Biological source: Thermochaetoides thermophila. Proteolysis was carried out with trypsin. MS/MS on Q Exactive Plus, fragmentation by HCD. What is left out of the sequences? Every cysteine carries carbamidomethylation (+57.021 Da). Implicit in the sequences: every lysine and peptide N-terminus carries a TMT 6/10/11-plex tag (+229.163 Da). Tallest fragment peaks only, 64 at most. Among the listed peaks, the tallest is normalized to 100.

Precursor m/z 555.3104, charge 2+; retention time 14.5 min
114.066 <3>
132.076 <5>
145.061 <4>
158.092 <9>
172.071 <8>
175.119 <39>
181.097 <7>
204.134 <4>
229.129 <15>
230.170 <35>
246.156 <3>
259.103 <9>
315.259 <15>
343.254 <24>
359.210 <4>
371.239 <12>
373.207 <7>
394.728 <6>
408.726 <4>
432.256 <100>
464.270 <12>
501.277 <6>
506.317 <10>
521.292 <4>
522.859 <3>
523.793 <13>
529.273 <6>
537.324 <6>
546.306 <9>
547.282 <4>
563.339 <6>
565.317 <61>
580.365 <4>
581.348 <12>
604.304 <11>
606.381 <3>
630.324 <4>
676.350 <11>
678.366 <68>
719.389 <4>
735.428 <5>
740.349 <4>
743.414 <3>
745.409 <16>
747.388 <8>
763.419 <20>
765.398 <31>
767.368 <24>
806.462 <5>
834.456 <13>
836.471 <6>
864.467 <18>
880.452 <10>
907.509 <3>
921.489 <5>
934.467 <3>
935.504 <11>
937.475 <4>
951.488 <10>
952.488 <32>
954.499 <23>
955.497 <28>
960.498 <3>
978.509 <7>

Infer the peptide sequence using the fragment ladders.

Precursor m/z 555.3104, charge 2+, neutral mass 1108.606 Da.

y series (read from the C-terminus; start 19.018, water plus a proton):
y1 175.119: +156.101 = R
y2 246.156: +71.037 = A
y4 432.256: +186.100 = tentatively S + V, order unknown
y5 547.282: +115.026 = tentatively D
y6 604.304: +57.022 = G
y7 767.368: +163.064 = Y
Subtract the last y ion from the whole peptide (MH+): 342.25 = L/I with the terminal +229.16

The b ladder begins at 1.007 (a proton) and is read from the N-terminus:
b1 343.254: +342.247 = L/I with the terminal +229.16
b2 506.317: +163.063 = Y
b3 563.339: +57.022 = G
b4 678.366: +115.027 = tentatively D
b5 765.398: +87.032 = S
b6 864.467: +99.069 = V
b7 935.504: +71.037 = A
From the end of the b ladder to the whole peptide (MH+, less water): 156.10 = R

Result: LYG{115.027}SVAR, incomplete where a mass is shown. I and L are not distinguished.

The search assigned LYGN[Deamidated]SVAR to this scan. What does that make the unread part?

- N[Deamidated]: calculated 115.027, observed 115.027
Peptide mass: 1108.608 Da (calculated).

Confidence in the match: confident
Labelled peaks:
- y1-NH3, 158.092
- y1, 175.119
- y2-NH3, 229.129
- cleaved tag, 230.170
- y2, 246.156
- a1, 315.259
- b1, 343.254
- y4, 432.256
- b2, 506.317
- y5-H2O, 529.273
- parent-H2O++, 546.306
- y5, 547.282
- b3, 563.339
- y6, 604.304
- b4, 678.366
- b5-H2O, 747.388
- b5, 765.398
- y7, 767.368
- a6, 836.471
- b6, 864.467
- a7, 907.509
- b7, 935.504